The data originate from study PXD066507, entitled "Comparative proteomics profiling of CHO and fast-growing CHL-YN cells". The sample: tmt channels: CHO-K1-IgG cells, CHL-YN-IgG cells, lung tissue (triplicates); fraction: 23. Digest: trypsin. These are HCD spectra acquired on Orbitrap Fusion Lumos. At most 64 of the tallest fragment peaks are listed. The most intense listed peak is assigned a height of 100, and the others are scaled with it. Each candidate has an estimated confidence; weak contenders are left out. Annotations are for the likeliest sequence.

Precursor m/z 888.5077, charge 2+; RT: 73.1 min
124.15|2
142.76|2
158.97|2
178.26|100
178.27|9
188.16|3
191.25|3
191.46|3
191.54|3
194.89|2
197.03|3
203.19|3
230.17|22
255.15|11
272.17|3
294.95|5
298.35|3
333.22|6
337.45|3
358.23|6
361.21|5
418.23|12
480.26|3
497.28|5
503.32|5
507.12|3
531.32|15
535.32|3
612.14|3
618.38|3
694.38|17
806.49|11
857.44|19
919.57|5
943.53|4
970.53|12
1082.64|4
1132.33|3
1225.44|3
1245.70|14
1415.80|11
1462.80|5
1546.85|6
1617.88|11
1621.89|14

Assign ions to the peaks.
272.17  y2+ +PR
497.28  y5+ +GPA
806.49  y8+ +PVL
919.57  y9+ +I
1082.64  y10+ +Y
1245.70  y11+ +Y
1415.80  y13+ +GI
361.21  b1+ +[TMT6plex]-M
418.23  b2+ +G
531.32  b3+ +I
694.38  b4+ +Y
857.44  b5+ +Y
970.53  b6+ +I
255.15  y2-NH3+
480.26  y5-NH3+
333.22  a1+
503.32  a3+
535.32  int. PVLGPA
230.17  intact tag

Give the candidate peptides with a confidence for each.
[TMT6plex]-MGIYYIPVLGPAPR
Probability: 99%

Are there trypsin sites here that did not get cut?
No missed sites.

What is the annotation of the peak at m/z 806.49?
The m/z 806.49 peak is y8+, meaning the last 8 residues (PVLGPAPR), charge 1+.

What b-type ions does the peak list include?
b1, b2, b3, b4, b5 and b6.